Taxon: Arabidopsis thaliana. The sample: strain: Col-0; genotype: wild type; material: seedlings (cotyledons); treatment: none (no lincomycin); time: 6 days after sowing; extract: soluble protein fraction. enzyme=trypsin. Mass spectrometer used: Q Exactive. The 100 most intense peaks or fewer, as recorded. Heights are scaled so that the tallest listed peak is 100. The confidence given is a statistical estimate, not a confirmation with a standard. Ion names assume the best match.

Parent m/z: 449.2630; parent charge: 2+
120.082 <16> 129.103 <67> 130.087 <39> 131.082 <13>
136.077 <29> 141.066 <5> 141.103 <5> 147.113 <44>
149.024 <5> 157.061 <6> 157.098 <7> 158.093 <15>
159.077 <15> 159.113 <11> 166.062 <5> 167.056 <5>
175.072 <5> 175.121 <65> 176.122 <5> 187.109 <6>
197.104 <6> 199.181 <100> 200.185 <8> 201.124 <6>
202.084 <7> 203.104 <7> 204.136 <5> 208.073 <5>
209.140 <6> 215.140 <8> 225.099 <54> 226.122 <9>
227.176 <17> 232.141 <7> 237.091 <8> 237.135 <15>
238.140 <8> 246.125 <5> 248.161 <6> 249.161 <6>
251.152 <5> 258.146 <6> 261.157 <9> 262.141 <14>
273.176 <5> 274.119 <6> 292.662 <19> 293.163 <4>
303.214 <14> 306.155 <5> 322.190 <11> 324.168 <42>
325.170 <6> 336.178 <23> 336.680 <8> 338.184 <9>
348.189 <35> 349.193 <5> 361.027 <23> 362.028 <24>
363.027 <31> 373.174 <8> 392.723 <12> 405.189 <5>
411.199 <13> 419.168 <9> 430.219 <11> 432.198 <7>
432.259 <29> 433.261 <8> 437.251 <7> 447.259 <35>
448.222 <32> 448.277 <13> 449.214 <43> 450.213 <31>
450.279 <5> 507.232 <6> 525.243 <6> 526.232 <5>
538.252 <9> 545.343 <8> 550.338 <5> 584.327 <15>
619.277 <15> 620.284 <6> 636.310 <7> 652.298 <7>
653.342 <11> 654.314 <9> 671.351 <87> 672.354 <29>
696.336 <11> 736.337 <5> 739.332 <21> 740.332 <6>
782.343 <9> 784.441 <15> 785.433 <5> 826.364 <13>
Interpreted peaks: 147.113 -> y(1), 261.157 -> y(2), 348.189 -> y(3), 447.259 -> y(4), 584.327 -> y(5), 292.662 -> y(5)++, 671.351 -> y(6), 336.178 -> y(6)++, 784.441 -> y(7), 392.723 -> y(7)++, 227.176 -> b(2), 550.338 -> b(5), 129.103 -> y(1)-H2O, 130.087 -> y(1)-NH3, 653.342 -> y(6)-H2O, 654.314 -> y(6)-NH3, 199.181 -> a(2), 306.155 -> internal SHV-H2O, 324.168 -> internal SHV, 338.184 -> internal ISH, 411.199 -> internal SHVS, 437.251 -> internal ISHV, 200.185 -> a(2) M+1, 293.163 -> y(5)++ M+1, 325.170 -> internal SHV M+1, 336.680 -> y(6)++ M+1, 349.193 -> y(3) M+1, 672.354 -> y(6) M+1
Candidate peptides:
* LISHVSNK [secure, 99%]
PTMs: none
Chemical formula: C39H68N12O12
Mass error: +3.9 ppm
Explained intensity: 44%
Backbone bonds with an ion: 7 of 7
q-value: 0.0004
Neutral mass: 896.511 Da